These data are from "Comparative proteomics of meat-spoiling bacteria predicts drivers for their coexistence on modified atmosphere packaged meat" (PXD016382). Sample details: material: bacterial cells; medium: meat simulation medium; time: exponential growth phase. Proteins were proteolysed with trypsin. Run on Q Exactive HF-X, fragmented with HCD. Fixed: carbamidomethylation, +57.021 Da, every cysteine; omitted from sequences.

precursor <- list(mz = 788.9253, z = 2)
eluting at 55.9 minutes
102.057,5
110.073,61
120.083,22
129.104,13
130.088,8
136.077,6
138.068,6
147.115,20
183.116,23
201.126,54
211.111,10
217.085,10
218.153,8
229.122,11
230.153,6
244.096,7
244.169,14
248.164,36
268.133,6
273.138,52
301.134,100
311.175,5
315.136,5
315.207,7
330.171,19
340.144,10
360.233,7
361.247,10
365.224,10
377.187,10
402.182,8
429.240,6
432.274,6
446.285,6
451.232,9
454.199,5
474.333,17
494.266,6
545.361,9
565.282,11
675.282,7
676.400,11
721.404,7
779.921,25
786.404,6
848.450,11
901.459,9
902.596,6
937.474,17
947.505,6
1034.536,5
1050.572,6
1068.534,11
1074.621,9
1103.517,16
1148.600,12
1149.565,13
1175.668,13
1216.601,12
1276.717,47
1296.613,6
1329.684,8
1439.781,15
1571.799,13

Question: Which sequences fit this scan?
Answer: HYTTGDLISDLITK (99%)

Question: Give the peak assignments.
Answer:
147.12 → y1
248.16 → y2
361.25 → y3
474.33 → y4
676.40 → y6
1074.62 → y10
1175.67 → y11
1276.72 → y12
1439.78 → y13
301.13 → b2
402.18 → b3
675.28 → b6
901.46 → b8
451.23 → b8²⁺
1103.52 → b10
1216.60 → b11
1329.68 → b12
129.10 → y1-H2O
130.09 → y1-NH3
230.15 → y2-H2O
273.14 → a2
779.92 → precursor-H2O²⁺
183.12 → IS-H2O internal
201.13 → IS internal
229.12 → DL internal
110.07 → Imm-H
136.08 → Imm-Y
Probably mixed in: TDLVNSVAEATELSK, 2+, precursor 788.92. Ions: b2 217.09, b3 330.17, b4 429.24, y8 848.45, y11 1148.60